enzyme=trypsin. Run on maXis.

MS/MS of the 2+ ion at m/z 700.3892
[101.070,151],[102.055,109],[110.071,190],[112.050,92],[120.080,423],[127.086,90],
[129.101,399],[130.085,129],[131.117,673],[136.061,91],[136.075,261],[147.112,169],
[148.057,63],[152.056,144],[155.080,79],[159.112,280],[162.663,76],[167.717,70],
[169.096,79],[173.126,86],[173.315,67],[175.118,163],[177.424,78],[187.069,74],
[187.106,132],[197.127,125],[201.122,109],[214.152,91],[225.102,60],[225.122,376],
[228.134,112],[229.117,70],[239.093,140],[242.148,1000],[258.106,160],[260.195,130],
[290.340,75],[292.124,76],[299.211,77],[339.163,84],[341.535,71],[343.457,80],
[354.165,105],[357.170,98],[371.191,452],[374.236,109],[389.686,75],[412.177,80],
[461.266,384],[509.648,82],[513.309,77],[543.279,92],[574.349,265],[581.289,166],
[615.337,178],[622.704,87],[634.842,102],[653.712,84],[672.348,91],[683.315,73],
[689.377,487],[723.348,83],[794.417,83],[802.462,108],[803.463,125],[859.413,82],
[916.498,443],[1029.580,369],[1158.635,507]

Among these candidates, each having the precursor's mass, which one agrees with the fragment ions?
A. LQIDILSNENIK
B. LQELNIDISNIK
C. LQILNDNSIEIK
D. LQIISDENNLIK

Option B: LQELNIDISNIK. b and y ion matches: 5 for A, 12 for B, 4 for C and 4 for D.

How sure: very strong
Labelled peaks: 101.070: Imm-Q, 102.055: Imm-E, 129.101: y1-H2O, 130.085: y1-NH3, 147.112: y1, 173.126: int(IS-CO), 201.122: int(IS), 214.152: a2, 225.122: b2-NH3, 228.134: int(LN), 229.117: int(ID), 242.148: b2, 258.106: int(QE), 260.195: y2, 354.165: b3-NH3, 371.191: b3, 374.236: y3, 461.266: y4, 574.349: y5, 581.289: b5-NH3, 634.842: y11-H2O 2+, 672.348: y6-NH3, 689.377: y6, 802.462: y7, 916.498: y8, 1029.580: y9, 1158.635: y10